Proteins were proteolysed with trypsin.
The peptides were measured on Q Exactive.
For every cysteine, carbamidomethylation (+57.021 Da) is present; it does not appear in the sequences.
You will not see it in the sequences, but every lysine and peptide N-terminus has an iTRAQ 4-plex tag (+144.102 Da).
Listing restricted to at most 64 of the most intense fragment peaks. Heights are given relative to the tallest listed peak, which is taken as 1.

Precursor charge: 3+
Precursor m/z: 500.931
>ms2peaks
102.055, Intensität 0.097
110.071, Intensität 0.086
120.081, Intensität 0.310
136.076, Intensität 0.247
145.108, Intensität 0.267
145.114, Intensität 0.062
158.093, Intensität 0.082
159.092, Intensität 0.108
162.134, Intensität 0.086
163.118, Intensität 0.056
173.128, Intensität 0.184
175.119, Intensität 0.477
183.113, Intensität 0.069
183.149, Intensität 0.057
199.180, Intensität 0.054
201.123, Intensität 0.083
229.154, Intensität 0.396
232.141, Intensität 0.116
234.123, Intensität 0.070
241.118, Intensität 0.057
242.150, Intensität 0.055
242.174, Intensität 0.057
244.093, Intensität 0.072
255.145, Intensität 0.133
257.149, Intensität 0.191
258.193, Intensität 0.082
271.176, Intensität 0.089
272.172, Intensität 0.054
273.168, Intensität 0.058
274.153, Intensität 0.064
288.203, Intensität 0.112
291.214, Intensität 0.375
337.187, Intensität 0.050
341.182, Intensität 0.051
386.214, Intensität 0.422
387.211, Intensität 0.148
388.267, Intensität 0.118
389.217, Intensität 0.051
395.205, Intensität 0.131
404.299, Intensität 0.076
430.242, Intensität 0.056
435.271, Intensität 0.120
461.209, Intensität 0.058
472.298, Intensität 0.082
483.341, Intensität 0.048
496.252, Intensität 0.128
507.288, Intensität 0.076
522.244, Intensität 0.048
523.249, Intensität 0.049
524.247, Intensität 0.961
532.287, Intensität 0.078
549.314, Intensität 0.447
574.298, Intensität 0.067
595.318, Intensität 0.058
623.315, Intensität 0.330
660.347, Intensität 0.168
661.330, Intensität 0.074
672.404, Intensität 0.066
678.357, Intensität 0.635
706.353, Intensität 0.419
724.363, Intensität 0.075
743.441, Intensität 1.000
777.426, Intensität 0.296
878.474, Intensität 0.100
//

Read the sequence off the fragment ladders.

With m/z 500.931 and charge 3+, the precursor has a neutral mass of 1499.771 Da.

The y series goes from the C-terminus, and its starting value is water plus a proton (19.018):
y1 175.119: +156.101 = R
y2 288.203: +113.084 = L/I
y3 435.271: +147.068 = F
y4 549.314: +114.043 = N
y5 678.357: +129.043 = E
y6 777.426: +99.069 = V
y7 878.474: +101.048 = T
From the last y ion to the intact peptide (MH+): 622.30 = residues not identified by this step

Reading the b ions from the N-terminus, with a proton (1.007) as the start:
b1 232.141: +231.134 = S with the terminal +144.10
b2 395.205: +163.064 = Y
b3 524.247: +129.042 = E
b4 623.315: +99.068 = V
b5 724.363: +101.048 = T

The matching sequence is SYEVTVENFLR, which has a calculated mass of 1499.774 Da. Telling L from I takes more than these masses.

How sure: 0.99
Peaks accounted for:
imm E 102.055
imm F 120.081
imm Y 136.076
cleaved tag 145.108
y1-17 158.093
internal VT-28 173.128
y1 175.119
internal VT-18 183.113
internal VT 201.123
b1 232.141
internal EN 244.093
y2-17 271.176
y2 288.203
y6(2+) 389.217
b2 395.205
y3 435.271
a3 496.252
b3 524.247
y4-17 532.287
y4 549.314
a4 595.318
b4 623.315
y5-18 660.347
y5-17 661.330
y5 678.357
b5-18 706.353
b5 724.363
y6 777.426
y7 878.474